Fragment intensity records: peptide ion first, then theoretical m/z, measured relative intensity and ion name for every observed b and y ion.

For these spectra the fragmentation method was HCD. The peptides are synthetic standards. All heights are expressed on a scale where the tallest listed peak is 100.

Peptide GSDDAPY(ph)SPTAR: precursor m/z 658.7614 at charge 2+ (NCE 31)
- ion 145.061: 3.0 <b_2>
- ion 175.119: 3.0 <y_1>
- ion 246.156: 2.0 <y_2>
- ion 260.088: 3.0 <b_3>
- ion 375.115: 6.0 <b_4>
- ion 436.189: 89.0 <y_7^2>
- ion 444.257: 6.0 <y_4>
- ion 446.152: 8.0 <b_5>
- ion 471.708: 13.0 <y_8^2>
- ion 531.289: 6.0 <y_5>
- ion 774.318: 8.0 <y_6>
- ion 871.371: 100.0 <y_7>
- ion 942.408: 11.0 <y_8>
- ion 1057.435: 3.0 <y_9>
- ion 1172.462: 1.0 <y_10>

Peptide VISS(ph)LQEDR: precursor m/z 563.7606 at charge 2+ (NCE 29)
- ion 175.119: 89.0 <y_1>
- ion 213.160: 77.0 <b_2>
- ion 290.146: 17.0 <y_2>
- ion 419.188: 24.0 <y_3>
- ion 457.684: 10.0 <y_7^2>
- ion 514.226: 19.0 <y_8^2>
- ion 547.247: 56.0 <y_4>
- ion 660.331: 23.0 <y_5>
- ion 827.329: 21.0 <y_6>
- ion 914.362: 100.0 <y_7>
- ion 1027.446: 16.0 <y_8>

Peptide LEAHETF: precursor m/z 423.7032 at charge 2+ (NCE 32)
- ion 166.086: 100.0 <y_1>
- ion 243.134: 41.0 <b_2>
- ion 267.134: 15.0 <y_2>
- ion 290.640: 5.0 <b_5^2>
- ion 451.230: 32.0 <b_4>
- ion 533.235: 50.0 <y_4>
- ion 580.273: 29.0 <b_5>
- ion 604.273: 41.0 <y_5>
- ion 681.320: 20.0 <b_6>
- ion 733.315: 31.0 <y_6>